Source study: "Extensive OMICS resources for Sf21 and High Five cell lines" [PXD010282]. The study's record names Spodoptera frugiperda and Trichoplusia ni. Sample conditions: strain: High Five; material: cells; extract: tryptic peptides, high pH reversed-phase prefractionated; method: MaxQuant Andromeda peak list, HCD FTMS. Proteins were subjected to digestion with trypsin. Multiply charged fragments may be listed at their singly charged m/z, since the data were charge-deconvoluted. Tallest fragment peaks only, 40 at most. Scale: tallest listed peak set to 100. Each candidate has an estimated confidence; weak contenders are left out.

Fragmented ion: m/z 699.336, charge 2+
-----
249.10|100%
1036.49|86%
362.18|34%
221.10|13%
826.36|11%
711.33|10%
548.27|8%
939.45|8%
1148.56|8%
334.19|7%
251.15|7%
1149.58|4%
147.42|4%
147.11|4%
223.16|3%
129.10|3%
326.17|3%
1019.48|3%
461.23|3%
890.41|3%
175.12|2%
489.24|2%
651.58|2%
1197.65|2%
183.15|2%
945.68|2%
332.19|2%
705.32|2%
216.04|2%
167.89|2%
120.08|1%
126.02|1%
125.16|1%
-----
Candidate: [-17.0265]-QHLPLDYSENAK (99%)
Modified residues: cyclisation to pyroglutamate on the N-terminus
Elemental formula: C62H92N16O21
Share of listed intensity explained: 89%
Source protein: Midasin (LOC113494871, A0A7E5VLK3)
Residues the ladder does not order: Q1-H2, N10-A11
Marked peaks: b2 (249.10), y9 (1036.49), b3 (362.18), a2 (221.10), y7 (826.36), y6 (711.33), y5 (548.27), y8 (939.45), a3 (334.19), int. HL (251.15), y10 (1149.58), y1 (147.11), int. HL-CO (223.16), y1-H2O (129.10), int. PLD (326.17), y9-NH3 (1019.48), y4 (461.23), y3 (332.19)